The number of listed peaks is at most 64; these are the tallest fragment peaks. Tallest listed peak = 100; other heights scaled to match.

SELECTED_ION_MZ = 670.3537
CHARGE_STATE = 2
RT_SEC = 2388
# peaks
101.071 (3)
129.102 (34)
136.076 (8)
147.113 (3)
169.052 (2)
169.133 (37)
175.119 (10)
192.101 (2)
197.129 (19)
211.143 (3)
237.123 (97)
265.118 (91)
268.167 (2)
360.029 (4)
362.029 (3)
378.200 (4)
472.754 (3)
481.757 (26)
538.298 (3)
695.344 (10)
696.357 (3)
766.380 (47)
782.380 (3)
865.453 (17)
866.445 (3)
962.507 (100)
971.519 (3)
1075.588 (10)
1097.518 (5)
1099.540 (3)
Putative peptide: TYLPVASNTAFR 0.99
Mods: none; Precursor neutral mass: 1338.693 Da
Explained peaks: 175.12 = y1, 695.34 = y6, 766.38 = y7, 865.45 = y8, 962.51 = y9, 481.76 = y9 2+, 1075.59 = y10, 538.30 = y10 2+, 265.12 = b2, 378.20 = b3, 472.75 = y9-H2O 2+, 237.12 = a2, 169.13 = int(PV-CO), 197.13 = int(PV), 211.14 = int(LP), 268.17 = int(PVA), 136.08 = Y immonium

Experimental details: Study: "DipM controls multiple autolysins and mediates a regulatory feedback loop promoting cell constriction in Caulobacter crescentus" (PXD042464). Sampled organism(s): Caulobacter vibrioides. Sample conditions: strain: NA1000 derivative; material: cells; extract: anti-FLAG co-immunoprecipitation after formaldehyde crosslinking. Protease for the digest: trypsin. The instrument was Q Exactive Plus, and the fragmentation method was HCD.